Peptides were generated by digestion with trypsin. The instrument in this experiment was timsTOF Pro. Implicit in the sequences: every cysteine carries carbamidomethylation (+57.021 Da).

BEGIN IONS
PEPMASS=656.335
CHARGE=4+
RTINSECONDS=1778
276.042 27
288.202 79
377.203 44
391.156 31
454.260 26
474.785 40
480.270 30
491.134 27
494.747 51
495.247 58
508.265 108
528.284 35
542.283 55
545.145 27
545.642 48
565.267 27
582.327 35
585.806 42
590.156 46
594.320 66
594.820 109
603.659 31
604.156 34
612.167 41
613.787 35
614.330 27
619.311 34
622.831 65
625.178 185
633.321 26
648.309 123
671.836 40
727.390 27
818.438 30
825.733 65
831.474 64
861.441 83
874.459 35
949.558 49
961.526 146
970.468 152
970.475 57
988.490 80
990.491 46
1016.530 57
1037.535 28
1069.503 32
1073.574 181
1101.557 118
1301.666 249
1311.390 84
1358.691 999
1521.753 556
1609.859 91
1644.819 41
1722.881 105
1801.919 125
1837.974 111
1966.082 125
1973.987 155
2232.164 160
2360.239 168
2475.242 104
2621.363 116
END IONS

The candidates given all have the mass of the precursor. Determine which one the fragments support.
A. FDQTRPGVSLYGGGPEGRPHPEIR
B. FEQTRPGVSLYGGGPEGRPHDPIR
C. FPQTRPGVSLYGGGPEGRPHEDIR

Answer: A (FDQTRPGVSLYGGGPEGRPHPEIR).

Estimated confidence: confident, 99%
Explained peaks: y2 at 288.202, y8 at 961.526, y10^2 at 594.320, y11^2 at 622.831, y12 at 1301.666, y13 at 1358.691, y14 at 1521.753, y16^2 at 861.441, y21 at 2232.164, y22 at 2360.239, y23 at 2475.242, b3 at 391.156, b5 at 648.309, b9 at 988.490, b9^2 at 494.747, b10 at 1101.557, y10-NH3^2 at 585.806, b9-H2O at 970.475, b10-H2O^2 at 542.283, a10 at 1073.574, b9^2 13C at 495.247